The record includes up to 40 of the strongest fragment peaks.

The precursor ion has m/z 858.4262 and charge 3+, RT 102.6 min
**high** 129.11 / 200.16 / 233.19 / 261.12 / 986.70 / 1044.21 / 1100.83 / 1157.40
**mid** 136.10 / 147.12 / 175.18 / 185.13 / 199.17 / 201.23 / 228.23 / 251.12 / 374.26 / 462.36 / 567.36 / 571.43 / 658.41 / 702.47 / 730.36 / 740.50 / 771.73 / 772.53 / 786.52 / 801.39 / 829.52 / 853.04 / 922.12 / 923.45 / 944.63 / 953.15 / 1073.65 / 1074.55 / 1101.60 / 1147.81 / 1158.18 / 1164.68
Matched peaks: 175.18 = y1 +R; 571.43 = y4 +WLP; 658.41 = y5 +S; 786.52 = y6 +Q; 923.45 = y7 +H; 462.36 = y7^2; 922.12 = y15^2; 986.70 = y16^2 +E; 1044.21 = y17^2 +D; 1100.83 = y18^2 +I; 1157.40 = y19^2 +I; 261.12 = b2 +FL; 374.26 = b3 +I; 1073.65 = b9; 233.19 = a2; 1074.55 = b9 M+1
Best candidate: FLIIDEADRMIDSMHQSWLPR
Certainty: 0.99
Modified residues: none
Elemental formula: C114H177N31O33S2
Monoisotopic mass: 2572.2566 Da
Mass error: +0.0 ppm
Cleavages seen: 11 of 20
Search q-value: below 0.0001
Source protein: ATP-dependent RNA helicase DDX51 (DDX51, Q8N8A6)
Species: Homo sapiens
Measured neutral mass: 2572.257 Da
Residues the ladder does not order: F1-L2, A7-R9, M10-M14, W18-P20

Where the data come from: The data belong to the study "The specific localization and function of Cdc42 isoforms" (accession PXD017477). Sample from Homo sapiens. Proteins were proteolysed with trypsin. The instrument in this experiment was Orbitrap Fusion; ions were fragmented by HCD. Fragments were measured at unit resolution, so match them within 0.5 m/z.